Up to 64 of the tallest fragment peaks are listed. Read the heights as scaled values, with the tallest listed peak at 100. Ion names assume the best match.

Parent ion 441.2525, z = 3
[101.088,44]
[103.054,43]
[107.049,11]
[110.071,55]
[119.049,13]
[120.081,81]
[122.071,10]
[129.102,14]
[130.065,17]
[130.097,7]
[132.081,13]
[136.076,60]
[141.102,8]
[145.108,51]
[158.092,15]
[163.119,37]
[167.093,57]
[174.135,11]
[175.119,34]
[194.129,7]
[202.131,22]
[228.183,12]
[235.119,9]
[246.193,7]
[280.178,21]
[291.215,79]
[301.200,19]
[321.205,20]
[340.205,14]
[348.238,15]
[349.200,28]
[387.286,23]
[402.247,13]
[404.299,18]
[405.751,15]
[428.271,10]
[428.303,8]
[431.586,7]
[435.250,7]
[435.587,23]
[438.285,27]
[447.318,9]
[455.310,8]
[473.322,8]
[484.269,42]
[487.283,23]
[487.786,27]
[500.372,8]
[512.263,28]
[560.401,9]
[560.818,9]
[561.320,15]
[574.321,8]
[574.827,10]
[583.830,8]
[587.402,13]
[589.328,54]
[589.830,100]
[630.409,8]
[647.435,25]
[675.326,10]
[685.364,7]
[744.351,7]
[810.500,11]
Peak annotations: y1+ (175.119) | y2+ (447.318) | y3+ (560.401) | y4+ (647.435) | y5+ (810.500) | y5++ (405.751) | y6++ (487.283) | y7++ (560.818) | b1+ (202.131) | b2+ (349.200) | b3+ (512.263) | b4+ (675.326) | b7++ (574.321) | y1-NH3+ (158.092) | y4-NH3+ (630.409) | b5-H2O+ (744.351) | a1+ (174.135) | a2+ (321.205) | a3+ (484.269) | precursor-H2O+++ (435.250) | SLK[+144.1021]-H2O internal (455.310) | SLK[+144.1021] internal (473.322) | immonium F (120.081) | immonium Y (136.076) | cleaved tag (145.108) | y6++ iso1 (487.786) | b7++ iso1 (574.827)
Best hit: [+144.1021]-GFYYSLK[+144.1021]R
Assignment confidence: 99%
Mods: an iTRAQ 4-plex tag on the N-terminus and an iTRAQ 4-plex tag on K7 | Chemical formula: C58[13C]6H96N14[15N]2O14 | Calculated mass: 1320.7434 Da | Precursor error: -5.8 ppm | Bond coverage: 7 of 7 | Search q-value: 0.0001 | From protein: Microfibril-associated glycoprotein 4 (MFAP4, P55083) | Protein positions: 240-247 | Taxon: Homo sapiens | Order taken from the database: none

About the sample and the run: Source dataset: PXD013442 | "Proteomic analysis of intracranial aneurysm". Sample source (organism): Homo sapiens. Digestion of the proteins employed trypsin. Instrument: LTQ Orbitrap; fragmentation: HCD.